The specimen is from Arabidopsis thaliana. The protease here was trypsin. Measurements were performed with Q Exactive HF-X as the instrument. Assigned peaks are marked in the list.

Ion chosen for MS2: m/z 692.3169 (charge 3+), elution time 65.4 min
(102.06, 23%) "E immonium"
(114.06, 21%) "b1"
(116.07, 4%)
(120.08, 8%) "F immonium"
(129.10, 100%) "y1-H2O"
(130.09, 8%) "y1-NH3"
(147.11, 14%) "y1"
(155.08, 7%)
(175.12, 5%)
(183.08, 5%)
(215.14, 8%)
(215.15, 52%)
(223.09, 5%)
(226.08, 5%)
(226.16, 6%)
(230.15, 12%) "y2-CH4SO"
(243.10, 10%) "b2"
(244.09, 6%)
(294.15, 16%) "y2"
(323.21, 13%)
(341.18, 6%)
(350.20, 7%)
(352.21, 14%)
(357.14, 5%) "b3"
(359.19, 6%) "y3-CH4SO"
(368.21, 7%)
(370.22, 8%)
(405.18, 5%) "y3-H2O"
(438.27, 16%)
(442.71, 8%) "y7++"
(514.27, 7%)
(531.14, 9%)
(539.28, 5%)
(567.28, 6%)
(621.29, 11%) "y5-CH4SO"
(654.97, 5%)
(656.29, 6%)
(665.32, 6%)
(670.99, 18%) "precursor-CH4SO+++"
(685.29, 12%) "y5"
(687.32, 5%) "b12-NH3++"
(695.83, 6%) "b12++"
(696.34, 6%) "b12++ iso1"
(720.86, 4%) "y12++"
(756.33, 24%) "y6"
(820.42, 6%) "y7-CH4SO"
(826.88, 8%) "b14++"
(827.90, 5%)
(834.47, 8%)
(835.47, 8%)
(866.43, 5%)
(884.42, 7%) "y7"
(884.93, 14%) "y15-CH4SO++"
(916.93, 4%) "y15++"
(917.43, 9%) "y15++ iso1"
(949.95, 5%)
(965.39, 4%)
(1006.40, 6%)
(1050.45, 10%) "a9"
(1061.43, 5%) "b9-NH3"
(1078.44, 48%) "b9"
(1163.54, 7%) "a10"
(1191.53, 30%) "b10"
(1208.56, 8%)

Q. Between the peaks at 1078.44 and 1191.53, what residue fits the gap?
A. The peaks are 113.09 apart, matching leucine or isoleucine (L/I) with residue mass 113.08.

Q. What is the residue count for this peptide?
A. 17 residues long.

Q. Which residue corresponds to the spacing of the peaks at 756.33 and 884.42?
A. The step is 128.09; lysine (K) has residue mass 128.09 and matches it.

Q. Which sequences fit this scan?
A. [Acetyl]-AENYDRASELKAFDEM[Oxidation]K
P(correct): 0.99
Alternative assignments: none in contention